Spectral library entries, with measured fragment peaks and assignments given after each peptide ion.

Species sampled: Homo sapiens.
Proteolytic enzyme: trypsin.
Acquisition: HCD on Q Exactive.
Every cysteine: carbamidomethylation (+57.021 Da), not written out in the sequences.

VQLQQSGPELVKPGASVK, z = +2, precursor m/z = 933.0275
129.102 94 y1-H2O
147.113 57 y1
155.081 52 int. GP
197.128 57
199.144 49
211.108 182 b2-NH3
216.098 48 int. QS
225.123 53
226.119 101 int. PGA
227.102 82 int. PE
228.134 818 b2
239.112 48
240.098 60
242.149 178 int. QL
246.180 51 y2
284.122 51 int. GPE
295.140 89
333.213 87 y3
339.205 52
340.186 171 int. PEL
341.217 211 b3
353.182 67
370.209 187 int. QLQ
394.206 88
466.230 56
484.238 77
540.315 75 y6-H2O
558.324 999 y6
583.318 57
686.419 433 y7
785.473 65
804.461 73
842.486 94
843.458 177
864.491 185
1124.663 99 y11
1181.687 252 y12
1268.720 321 y13
1379.757 180 y14-NH3
1507.785 70
Certainty: confident, 99%